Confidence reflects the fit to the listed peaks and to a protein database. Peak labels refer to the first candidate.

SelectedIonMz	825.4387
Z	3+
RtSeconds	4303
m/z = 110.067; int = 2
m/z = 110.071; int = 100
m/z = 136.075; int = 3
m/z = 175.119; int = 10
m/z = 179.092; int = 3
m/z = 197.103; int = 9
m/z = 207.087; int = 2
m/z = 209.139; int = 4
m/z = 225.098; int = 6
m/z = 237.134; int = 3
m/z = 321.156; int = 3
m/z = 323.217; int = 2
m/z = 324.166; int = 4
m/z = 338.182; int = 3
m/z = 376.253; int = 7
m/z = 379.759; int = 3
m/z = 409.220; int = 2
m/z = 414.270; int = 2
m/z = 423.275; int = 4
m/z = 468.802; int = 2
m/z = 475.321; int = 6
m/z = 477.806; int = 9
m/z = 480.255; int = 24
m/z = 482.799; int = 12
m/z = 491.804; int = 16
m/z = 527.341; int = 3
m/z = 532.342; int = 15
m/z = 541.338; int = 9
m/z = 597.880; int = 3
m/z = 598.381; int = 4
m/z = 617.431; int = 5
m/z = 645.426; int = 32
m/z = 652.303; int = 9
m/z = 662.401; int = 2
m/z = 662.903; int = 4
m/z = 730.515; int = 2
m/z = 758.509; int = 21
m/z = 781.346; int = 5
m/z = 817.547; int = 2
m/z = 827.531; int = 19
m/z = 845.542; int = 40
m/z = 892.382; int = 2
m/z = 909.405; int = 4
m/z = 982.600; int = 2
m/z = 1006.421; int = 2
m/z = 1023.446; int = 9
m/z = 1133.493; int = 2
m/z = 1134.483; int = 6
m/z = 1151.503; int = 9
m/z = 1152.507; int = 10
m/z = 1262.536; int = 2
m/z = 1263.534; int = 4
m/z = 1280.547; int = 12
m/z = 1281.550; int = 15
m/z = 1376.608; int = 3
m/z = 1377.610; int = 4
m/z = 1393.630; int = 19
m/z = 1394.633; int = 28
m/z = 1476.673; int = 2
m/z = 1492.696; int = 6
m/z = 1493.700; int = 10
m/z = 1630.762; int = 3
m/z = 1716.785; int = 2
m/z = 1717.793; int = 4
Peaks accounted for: 110.071 (immonium H), 136.075 (immonium Y), 175.119 (y1), 197.103 (SH-CO internal), 207.087 (SH-H2O internal), 209.139 (HV-CO internal), 225.098 (SH internal), 237.134 (HV internal), 321.156 (y2-NH3), 324.166 (SHV internal), 338.182 (y2), 376.253 (b1), 409.220 (y3), 475.321 (b2), 480.255 (y4), 482.799 (b7-H2O 2+), 491.804 (b7 2+), 532.342 (b3), 541.338 (b8 2+), 597.880 (b9 2+), 598.381 (b9 2+ M+1), 617.431 (a4), 645.426 (b4), 652.303 (y6), 662.401 (b10 2+), 730.515 (a5), 758.509 (b5), 781.346 (y7), 817.547 (a6), 827.531 (b6-H2O), 845.542 (b6), 892.382 (y8-NH3), 909.405 (y8), 982.600 (b7), 1006.421 (y9-NH3), 1023.446 (y9), 1133.493 (y10-H2O), 1134.483 (y10-NH3), 1151.503 (y10), 1152.507 (y10 M+1), 1262.536 (y11-H2O), 1263.534 (y11-NH3), 1280.547 (y11), 1281.550 (y11 M+1), 1376.608 (y12-NH3), 1377.610 (y12-NH3 M+1), 1393.630 (y12), 1394.633 (y12 M+1), 1492.696 (y13), 1716.785 (y15)
Peptide call: [TMTpro]-AVGLISHVLEQNQEGDAAYR
Confidence: confident, 99%
Lower-ranked matches: none in contention
PTMs: a TMTpro tag on the N-terminus
Monoisotopic mass: 2473.2886 Da
Bond coverage: 18 of 19
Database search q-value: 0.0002
Protein match: Methylglutaconyl-CoA hydratase, mitochondrial (AUH, Q13825)
Residues: 250-269
Species: Homo sapiens
Neutral mass: 2473.294 Da

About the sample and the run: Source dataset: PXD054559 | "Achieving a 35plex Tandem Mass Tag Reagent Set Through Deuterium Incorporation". The sample under study is from Homo sapiens. Recorded for this sample: material: cells. Proteins were digested with trypsin. Fragmentation method: HCD.